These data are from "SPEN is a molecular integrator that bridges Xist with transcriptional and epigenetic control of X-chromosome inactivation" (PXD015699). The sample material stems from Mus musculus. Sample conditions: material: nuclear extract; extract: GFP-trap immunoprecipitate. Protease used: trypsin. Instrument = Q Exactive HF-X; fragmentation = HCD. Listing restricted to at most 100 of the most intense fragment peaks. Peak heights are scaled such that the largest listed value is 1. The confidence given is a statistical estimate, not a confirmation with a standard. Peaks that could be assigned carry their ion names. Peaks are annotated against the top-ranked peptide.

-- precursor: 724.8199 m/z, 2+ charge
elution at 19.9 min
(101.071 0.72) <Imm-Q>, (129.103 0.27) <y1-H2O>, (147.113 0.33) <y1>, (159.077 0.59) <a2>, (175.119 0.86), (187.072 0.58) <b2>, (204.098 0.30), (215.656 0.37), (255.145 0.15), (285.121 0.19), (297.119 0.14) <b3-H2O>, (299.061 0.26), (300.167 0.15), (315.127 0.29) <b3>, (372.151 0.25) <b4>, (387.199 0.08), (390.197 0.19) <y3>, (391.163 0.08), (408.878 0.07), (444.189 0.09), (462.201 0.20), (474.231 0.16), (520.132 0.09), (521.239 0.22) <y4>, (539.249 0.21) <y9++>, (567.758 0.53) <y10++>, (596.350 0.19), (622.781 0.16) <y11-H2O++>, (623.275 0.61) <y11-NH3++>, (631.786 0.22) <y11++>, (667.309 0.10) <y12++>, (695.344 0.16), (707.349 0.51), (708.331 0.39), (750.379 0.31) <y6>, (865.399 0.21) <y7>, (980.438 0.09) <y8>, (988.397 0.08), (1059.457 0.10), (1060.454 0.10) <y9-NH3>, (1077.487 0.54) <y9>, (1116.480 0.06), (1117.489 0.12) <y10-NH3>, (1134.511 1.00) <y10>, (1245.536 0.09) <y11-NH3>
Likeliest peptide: DAQGPDDTKMNEK
ID confidence: near certain
PTMs: none | Formula: C57H93N17O25S | Calculated mass: 1447.6249 Da | Intensity explained: 63% | Backbone bonds with an ion: 10 of 12 | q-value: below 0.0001 | Protein: Sister chromatid cohesion protein PDS5 homolog B (Pds5b, Q4VA53) | Residues: 1052-1064 | Protein's organism: Mus musculus | Measured neutral mass: 1447.625 Da